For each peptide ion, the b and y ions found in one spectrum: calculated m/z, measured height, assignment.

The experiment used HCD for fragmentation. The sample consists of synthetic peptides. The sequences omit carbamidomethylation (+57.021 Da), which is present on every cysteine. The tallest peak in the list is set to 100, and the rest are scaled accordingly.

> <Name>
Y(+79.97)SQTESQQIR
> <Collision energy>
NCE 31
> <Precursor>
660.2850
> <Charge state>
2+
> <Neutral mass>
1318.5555
175.119 | 25 y1
288.203 | 17 y2
331.069 | 23 b2
416.262 | 23 y3
459.128 | 25 b3
495.254 | 3 y8++
538.770 | 1 y9++
544.320 | 20 y4
560.175 | 12 b4
631.352 | 92 y5
689.218 | 2 b5
760.395 | 64 y6
861.442 | 100 y7
989.501 | 14 y8
1076.533 | 3 y9

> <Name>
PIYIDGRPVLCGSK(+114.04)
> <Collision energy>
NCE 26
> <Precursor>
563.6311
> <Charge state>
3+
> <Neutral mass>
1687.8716
211.144 | 56 b2
261.156 | 25 y1
348.188 | 12 y2
374.207 | 21 b3
405.209 | 12 y3
408.224 | 4 b7++
506.285 | 4 b9++
515.777 | 15 y8++
544.287 | 24 y9++
562.827 | 5 b10++
565.240 | 11 y4
601.801 | 17 y10++
602.318 | 25 b5
642.842 | 7 b11++
658.343 | 28 y11++
659.340 | 4 b6
671.353 | 7 b12++
678.324 | 8 y5
714.869 | 13 b13++
739.875 | 100 y12++
796.417 | 19 y13++
815.441 | 2 b7
874.445 | 10 y7
1011.562 | 3 b9
1087.568 | 2 y9
1124.646 | 2 b10
1202.595 | 6 y10

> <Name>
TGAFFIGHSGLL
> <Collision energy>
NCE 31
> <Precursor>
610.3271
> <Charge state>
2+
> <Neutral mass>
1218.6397
132.102 | 38 y1
159.076 | 81 b2
230.114 | 100 b3
245.186 | 9 y2
377.182 | 21 b4
389.239 | 4 y4
422.240 | 3 y8++
526.298 | 15 y5
531.293 | 7 y10++
583.320 | 57 y6
637.334 | 3 b6
696.404 | 54 y7
843.472 | 75 y8
975.468 | 18 b10
990.541 | 36 y9
1061.578 | 12 y10
1088.552 | 10 b11
1118.599 | 6 y11

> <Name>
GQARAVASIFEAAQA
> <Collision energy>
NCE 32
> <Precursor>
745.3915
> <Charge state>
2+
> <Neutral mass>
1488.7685
186.087 | 8 b2
218.114 | 44 y2
289.151 | 15 y3
360.188 | 8 y4
427.746 | 20 b9++
484.263 | 7 b5
501.280 | 40 b10++
565.801 | 40 b11++
583.331 | 25 b6
601.320 | 17 b12++
654.368 | 21 b7
741.400 | 32 b8
854.484 | 100 b9
1001.553 | 44 b10
1130.595 | 61 b11
1201.632 | 35 b12
1272.670 | 65 b13

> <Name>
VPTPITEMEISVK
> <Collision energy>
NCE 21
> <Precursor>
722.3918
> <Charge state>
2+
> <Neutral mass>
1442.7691
147.113 | 10 y1
197.128 | 27 b2
246.181 | 3 y2
298.176 | 54 b3
333.213 | 7 y3
446.297 | 8 y4
508.313 | 4 b5
573.807 | 63 y10++
624.331 | 61 y11++
672.858 | 100 y12++
706.380 | 5 y6
835.423 | 5 y7
936.471 | 13 y8
998.486 | 6 b9
1146.608 | 91 y10
1247.655 | 34 y11
1297.671 | 4 b12

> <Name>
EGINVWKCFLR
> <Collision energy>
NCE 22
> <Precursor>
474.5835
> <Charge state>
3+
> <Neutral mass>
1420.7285
175.119 | 4 y1
187.071 | 1 b2
218.139 | 1 y3++
288.203 | 9 y2
298.155 | 7 y4++
362.202 | 26 y5++
435.271 | 17 y3
455.242 | 100 y6++
504.776 | 50 y7++
561.797 | 58 y8++
567.774 | 9 b9++
595.302 | 34 y4
618.340 | 8 y9++
646.850 | 7 y10++
723.397 | 4 y5
909.476 | 2 y6

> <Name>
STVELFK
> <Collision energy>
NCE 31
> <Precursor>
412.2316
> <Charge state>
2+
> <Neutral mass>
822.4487
147.113 | 34 y1
189.087 | 47 b2
288.155 | 2 b3
294.181 | 78 y2
318.192 | 3 y5++
407.265 | 42 y3
417.198 | 3 b4
536.308 | 66 y4
635.376 | 100 y5
736.424 | 17 y6

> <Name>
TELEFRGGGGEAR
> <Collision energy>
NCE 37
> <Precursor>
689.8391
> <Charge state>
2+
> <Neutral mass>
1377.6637
175.119 | 42 y1
231.098 | 54 b2
246.156 | 100 y2
344.182 | 15 b3
380.196 | 4 y8++
453.731 | 48 y9++
473.224 | 8 b4
546.263 | 8 y6
574.794 | 42 y11++
603.284 | 46 y7
776.394 | 10 b6
890.437 | 10 b8
1004.480 | 6 b10
1133.522 | 40 b11
1204.559 | 6 b12

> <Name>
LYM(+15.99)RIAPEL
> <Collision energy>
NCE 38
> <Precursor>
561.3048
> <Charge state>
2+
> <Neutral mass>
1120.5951
132.102 | 46 y1
261.145 | 11 y2
277.155 | 14 b2
290.649 | 10 b4++
347.191 | 6 b5++
358.197 | 77 y3
382.710 | 4 b6++
424.190 | 2 b3
429.234 | 6 y4
431.236 | 4 b7++
542.318 | 2 y5
580.291 | 52 b4
693.375 | 28 b5
698.420 | 17 y6
764.412 | 100 b6
845.455 | 21 y7
990.508 | 16 b8
1008.518 | 10 y8

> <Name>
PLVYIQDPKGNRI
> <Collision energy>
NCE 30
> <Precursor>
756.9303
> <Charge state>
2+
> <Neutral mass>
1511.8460
211.144 | 66 b2
310.213 | 51 b3
459.267 | 8 y4
473.276 | 32 b4
520.796 | 6 y9++
586.360 | 15 b5
602.328 | 13 y10++
651.862 | 36 y11++
684.415 | 100 y6
691.383 | 8 b12++
708.404 | 11 y12++
799.442 | 17 y7
829.445 | 19 b7
927.501 | 43 y8
1040.585 | 25 y9
1203.648 | 45 y10
1302.716 | 17 y11

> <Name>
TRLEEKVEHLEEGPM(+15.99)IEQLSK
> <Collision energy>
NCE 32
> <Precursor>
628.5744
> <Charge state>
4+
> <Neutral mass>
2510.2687
147.113 | 8 y1
234.145 | 16 y2
258.156 | 1 b2
329.182 | 2 b8+++
347.229 | 8 y3
359.211 | 2 y6++
428.748 | 2 b7++
455.577 | 7 b11+++
475.287 | 11 y4
481.255 | 21 y8++
493.269 | 2 b8++
498.591 | 3 b12+++
500.283 | 7 b4
509.766 | 4 y9++
517.599 | 26 b13+++
549.949 | 20 b14+++
561.799 | 22 b9++
598.961 | 10 b15+++
604.330 | 40 y5
618.341 | 19 b10++
629.325 | 33 b5
682.862 | 14 b11++
717.414 | 40 y6
747.383 | 16 b12++
757.420 | 4 b6
775.894 | 100 b13++
824.420 | 3 b14++
856.489 | 1 b7
864.450 | 11 y7
897.938 | 19 b15++
954.480 | 3 b16++
961.502 | 2 y8
985.531 | 4 b8
1018.524 | 2 y9
1019.002 | 2 b17++
1083.031 | 2 b18++
1122.590 | 1 b9

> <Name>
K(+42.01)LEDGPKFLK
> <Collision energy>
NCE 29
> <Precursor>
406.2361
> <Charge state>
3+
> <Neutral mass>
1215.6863
147.113 | 67 y1
260.197 | 22 y2
284.197 | 33 b2
316.710 | 12 y5++
345.221 | 100 y6++
402.734 | 26 y7++
405.721 | 12 b7++
407.265 | 17 y3
413.239 | 18 b3
467.256 | 68 y8++
479.256 | 14 b8++
523.798 | 87 y9++
528.266 | 20 b4
535.360 | 9 y4
585.288 | 9 b5
632.413 | 9 y5
689.434 | 24 y6
804.461 | 37 y7
810.436 | 13 b7
933.504 | 14 y8
957.504 | 11 b8

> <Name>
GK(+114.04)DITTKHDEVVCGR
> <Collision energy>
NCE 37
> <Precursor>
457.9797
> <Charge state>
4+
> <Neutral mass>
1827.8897
175.119 | 12 y1
196.589 | 3 y3++
208.100 | 1 b3++
232.140 | 19 y2
246.123 | 3 y4++
300.167 | 6 b2
392.171 | 100 y3
415.194 | 14 b3
486.222 | 25 y8++
491.239 | 76 y4
528.278 | 3 b4
550.269 | 7 y9++
555.781 | 5 b9++
590.308 | 24 y5
600.793 | 7 y10++
620.302 | 6 b10++
629.325 | 2 b5
651.317 | 14 y11++
707.859 | 4 y12++
719.350 | 22 y6
765.372 | 9 y13++
834.377 | 36 y7
971.436 | 30 y8
1099.531 | 3 y9
1200.579 | 2 y10

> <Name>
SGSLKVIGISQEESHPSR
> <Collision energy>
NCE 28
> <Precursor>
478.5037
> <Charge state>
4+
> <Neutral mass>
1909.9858
145.061 | 10 b2
175.119 | 6 y1
232.093 | 6 b3
248.635 | 5 y4++
262.151 | 2 y2
292.151 | 6 y5++
345.177 | 4 b4
352.828 | 9 y9+++
356.672 | 6 y6++
359.204 | 57 y3
371.727 | 1 b8++
421.194 | 20 y7++
473.272 | 8 b5
485.223 | 10 y8++
496.263 | 10 y4
522.946 | 5 y14+++
528.739 | 100 y9++
572.340 | 33 b6
583.295 | 20 y5
585.281 | 9 y10++
589.651 | 9 y16+++
608.659 | 11 y17+++
613.792 | 36 y11++
670.334 | 12 y12++
685.424 | 7 b7
712.337 | 17 y6
719.868 | 7 y13++
742.446 | 57 b8
783.915 | 2 y14++
841.380 | 25 y7
855.530 | 9 b9
969.438 | 2 y8
1056.470 | 5 y9